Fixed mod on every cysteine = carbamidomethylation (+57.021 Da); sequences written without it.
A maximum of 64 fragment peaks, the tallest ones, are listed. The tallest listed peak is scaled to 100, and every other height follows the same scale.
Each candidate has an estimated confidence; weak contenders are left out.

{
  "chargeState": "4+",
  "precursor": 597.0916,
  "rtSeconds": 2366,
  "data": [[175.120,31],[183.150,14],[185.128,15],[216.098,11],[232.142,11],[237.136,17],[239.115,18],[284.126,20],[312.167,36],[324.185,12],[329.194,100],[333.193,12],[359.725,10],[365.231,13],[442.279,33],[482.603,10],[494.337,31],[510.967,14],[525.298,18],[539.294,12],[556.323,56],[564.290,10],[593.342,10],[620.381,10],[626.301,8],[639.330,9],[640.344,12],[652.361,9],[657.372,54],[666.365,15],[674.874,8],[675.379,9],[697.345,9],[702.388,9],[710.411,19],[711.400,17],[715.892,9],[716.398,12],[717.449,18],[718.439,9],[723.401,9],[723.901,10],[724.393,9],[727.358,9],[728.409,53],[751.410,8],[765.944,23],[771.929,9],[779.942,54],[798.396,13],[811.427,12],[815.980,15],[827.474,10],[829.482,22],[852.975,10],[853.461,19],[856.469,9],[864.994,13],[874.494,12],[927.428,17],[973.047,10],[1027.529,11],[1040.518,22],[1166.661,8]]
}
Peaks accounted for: 175.120 = y(1)+, 232.142 = y(2)+, 329.194 = y(3)+, 442.279 = y(4)+, 556.323 = y(5)+, 657.372 = y(6)+, 728.409 = y(7)+, 827.474 = y(8)+, 1166.661 = y(11)+, 710.411 = y(13)++, 852.975 = y(16)++, 365.231 = b(3)+, 853.461 = b(8)+, 674.874 = b(12)++, 723.401 = b(13)++, 482.603 = b(13)+++, 779.942 = b(14)++, 829.482 = b(15)++, 864.994 = b(16)++, 312.167 = y(3)-NH3+, 539.294 = y(5)-NH3+, 640.344 = y(6)-NH3+, 666.365 = b(12)-NH3++, 216.098 = int. TN, 237.136 = int. VH, 239.115 = int. HT, 593.342 = int. PREPL, 675.379 = b(12)++ 13C, 723.901 = b(13)++ 13C
Rank 1: KVHTSKGDLPREPLVATNLPGR
How sure: 99%
Molecular formula: C104H177N33O31
Intensity explained: 60%
Backbone bonds with an ion: 15 of 21
Protein match: Lamina-associated polypeptide 2, isoform alpha (TMPO, P42166)
Species: Homo sapiens
Measured neutral mass: 2384.337 Da

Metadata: This one is from Homo sapiens. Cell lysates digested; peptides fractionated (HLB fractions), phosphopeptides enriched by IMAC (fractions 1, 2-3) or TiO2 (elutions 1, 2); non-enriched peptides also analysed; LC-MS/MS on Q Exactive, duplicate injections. The digesting enzyme was trypsin. The experiment used HCD for fragmentation.